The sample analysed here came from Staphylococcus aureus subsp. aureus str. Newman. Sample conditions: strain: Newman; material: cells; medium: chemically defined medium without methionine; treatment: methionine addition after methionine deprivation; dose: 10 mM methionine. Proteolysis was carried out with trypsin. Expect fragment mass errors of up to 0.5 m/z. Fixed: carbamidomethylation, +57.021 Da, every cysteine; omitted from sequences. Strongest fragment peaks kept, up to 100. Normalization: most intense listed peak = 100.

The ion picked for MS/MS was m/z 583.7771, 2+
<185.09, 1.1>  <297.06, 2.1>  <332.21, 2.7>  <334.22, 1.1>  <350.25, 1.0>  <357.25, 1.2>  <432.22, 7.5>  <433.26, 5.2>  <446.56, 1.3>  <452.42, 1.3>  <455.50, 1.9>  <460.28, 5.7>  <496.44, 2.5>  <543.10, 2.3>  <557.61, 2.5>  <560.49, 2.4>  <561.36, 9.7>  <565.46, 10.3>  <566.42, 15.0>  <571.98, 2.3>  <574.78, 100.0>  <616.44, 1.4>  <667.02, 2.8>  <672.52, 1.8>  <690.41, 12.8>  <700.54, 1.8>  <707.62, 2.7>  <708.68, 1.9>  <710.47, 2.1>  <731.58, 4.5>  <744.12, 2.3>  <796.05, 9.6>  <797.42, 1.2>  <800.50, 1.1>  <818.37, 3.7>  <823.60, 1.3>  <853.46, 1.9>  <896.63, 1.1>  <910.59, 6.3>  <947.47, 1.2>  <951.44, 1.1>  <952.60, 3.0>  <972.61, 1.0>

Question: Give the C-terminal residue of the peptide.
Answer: That is arginine (R).

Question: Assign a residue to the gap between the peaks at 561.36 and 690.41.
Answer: The residue matching the gap of 129.05 is glutamate (E), residue mass 129.04.

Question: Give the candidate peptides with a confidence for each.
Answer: QQGYEQTFR[+10.0083], 99%

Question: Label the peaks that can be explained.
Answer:
m/z 297.06: b_3-NH3
m/z 332.21: y_2
m/z 433.26: y_3
m/z 460.28: b_4-NH3
m/z 561.36: y_4
m/z 574.78: p-H2O^2+
m/z 690.41: y_5
m/z 818.37: b_7-NH3
m/z 910.59: y_7

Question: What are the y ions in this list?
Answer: y2, y3, y4, y5 and y7.